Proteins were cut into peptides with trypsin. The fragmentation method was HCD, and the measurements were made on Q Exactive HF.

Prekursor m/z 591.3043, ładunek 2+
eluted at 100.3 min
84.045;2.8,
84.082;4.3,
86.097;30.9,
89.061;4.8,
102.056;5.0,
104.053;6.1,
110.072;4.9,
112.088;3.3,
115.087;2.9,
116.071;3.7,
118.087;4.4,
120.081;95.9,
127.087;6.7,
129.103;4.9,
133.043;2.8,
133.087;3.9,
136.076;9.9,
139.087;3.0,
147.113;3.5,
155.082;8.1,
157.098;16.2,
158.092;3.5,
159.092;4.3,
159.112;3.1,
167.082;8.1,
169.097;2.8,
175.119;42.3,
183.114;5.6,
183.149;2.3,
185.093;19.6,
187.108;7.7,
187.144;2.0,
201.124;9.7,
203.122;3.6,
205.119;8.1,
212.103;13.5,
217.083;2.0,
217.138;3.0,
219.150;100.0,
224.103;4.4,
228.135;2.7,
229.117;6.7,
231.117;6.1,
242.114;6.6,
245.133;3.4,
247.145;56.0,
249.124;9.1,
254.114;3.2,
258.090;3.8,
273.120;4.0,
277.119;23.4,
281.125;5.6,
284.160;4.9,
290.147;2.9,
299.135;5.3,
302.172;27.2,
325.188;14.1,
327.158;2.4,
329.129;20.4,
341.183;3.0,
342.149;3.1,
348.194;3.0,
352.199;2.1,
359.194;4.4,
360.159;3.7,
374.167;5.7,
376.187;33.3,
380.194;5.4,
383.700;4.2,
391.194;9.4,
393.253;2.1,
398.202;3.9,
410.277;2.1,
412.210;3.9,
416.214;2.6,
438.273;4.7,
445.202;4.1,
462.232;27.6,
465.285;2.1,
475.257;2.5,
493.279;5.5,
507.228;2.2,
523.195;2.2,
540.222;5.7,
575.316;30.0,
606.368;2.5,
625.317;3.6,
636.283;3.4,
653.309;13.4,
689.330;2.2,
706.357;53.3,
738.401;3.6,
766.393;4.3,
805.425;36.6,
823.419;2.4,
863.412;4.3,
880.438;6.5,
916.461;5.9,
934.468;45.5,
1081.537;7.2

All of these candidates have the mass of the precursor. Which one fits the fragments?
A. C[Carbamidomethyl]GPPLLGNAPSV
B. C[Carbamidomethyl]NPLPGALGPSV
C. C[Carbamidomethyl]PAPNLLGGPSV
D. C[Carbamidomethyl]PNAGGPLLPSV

C
The counts of b and y ions that match are 4 for A, 6 for B, 12 for C and 5 for D.

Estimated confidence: 0.99
Assignments: immonium L/I (86.097), y(3) (302.172), b(3) (329.129), b(6) (653.309), y(2) (205.119), y(2)-H2O (187.108), b(9) (880.438), b(5) (540.222), y(3)-H2O (284.160), y(1) (118.087), y(4) (359.194), b(9)-NH3 (863.412), b(7) (766.393), y(5)-H2O (398.202), b(2) (258.090), a(6) (625.317), a(7) (738.401), b(6)-NH3 (636.283), y(4)-H2O (341.183), a(1) (133.043), y(5) (416.214), b(8) (823.419), b(5)-NH3 (523.195)
Likely interfering peptide: VFEVMLATDR (2+), giving y(1) (175.119), b(2) (247.145), y(2) (290.147), b(3) (376.187), y(3) (391.194), y(4) (462.232), b(4) (475.257), y(5) (575.316), y(6) (706.357), y(7) (805.425), y(8) (934.468), y(9) (1081.537)